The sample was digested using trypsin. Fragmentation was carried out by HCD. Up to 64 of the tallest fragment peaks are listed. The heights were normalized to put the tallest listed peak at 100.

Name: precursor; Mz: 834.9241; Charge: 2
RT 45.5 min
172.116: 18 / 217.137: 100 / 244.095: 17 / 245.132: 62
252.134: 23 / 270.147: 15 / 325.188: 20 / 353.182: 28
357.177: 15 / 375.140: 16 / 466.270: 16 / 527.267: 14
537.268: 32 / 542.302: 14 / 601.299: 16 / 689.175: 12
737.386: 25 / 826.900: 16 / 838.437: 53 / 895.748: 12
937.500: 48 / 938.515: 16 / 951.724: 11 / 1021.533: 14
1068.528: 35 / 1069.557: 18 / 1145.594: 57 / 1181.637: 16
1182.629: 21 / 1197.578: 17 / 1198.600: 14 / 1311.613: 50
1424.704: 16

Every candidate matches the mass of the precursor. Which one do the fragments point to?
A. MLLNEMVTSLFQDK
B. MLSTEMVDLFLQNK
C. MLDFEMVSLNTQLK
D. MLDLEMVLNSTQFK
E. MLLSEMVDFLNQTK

A, which is MLLNEMVTSLFQDK. Counting the matched b and y ions gives 10 for A, 2 for B, 2 for C, 2 for D and 3 for E.

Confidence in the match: confident
Peak identities: 217.137 -> a2, 244.095 -> internal NE, 245.132 -> b2, 357.177 -> internal LNE, 537.268 -> y4, 601.299 -> b5, 737.386 -> y6, 838.437 -> y7, 937.500 -> y8, 1068.528 -> y9, 1197.578 -> y10, 1311.613 -> y11, 1424.704 -> y12